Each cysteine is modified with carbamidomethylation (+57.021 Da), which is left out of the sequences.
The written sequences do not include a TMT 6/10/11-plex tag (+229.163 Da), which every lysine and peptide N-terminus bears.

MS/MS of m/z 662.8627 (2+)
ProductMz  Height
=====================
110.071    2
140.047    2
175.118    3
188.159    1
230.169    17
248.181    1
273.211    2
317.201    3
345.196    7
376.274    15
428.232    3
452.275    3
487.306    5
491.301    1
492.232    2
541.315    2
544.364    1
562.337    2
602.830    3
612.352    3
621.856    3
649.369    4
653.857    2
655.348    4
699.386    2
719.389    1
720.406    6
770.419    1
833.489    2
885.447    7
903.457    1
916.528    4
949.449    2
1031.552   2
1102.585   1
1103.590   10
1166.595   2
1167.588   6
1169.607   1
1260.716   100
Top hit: DM(ox)IASADK (confidence 0.99)
Explained intensity: 35%
Protein: EF-hand domain-containing protein (NEMVEDRAFT_v1g236522, A7RPP0)
Location: 51-58
Observed mass: 1323.711 Da
Stretches of unproven order: none
Ions assigned:
| m/z | ion |
|---|---|
| 230.169 | cleaved tag |
| 376.274 | y1 |
| 345.196 | b1 |
| 885.447 | b7-CH4SO |
| 720.406 | y5 |
| 649.369 | y4 |
| 916.528 | y7-CH4SO |
| 317.201 | a1 |
| 428.232 | b2-CH4SO |
| 612.352 | b4-CH4SO |
| 541.315 | b3-CH4SO |
| 562.337 | y3 |
| 492.232 | b2 |
| 699.386 | b5-CH4SO |
| 833.489 | y6 |
| 653.857 | prec-H2O^2 |
| 949.449 | b7 |
| 491.301 | y2 |
| 770.419 | b6-CH4SO |

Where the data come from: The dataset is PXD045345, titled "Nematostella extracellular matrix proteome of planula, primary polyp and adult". The sample was obtained from Nematostella vectensis. Conditions of this sample: material: decellularized mesoglea (extracellular matrix). Digestion: trypsin. Data were collected on Q Exactive.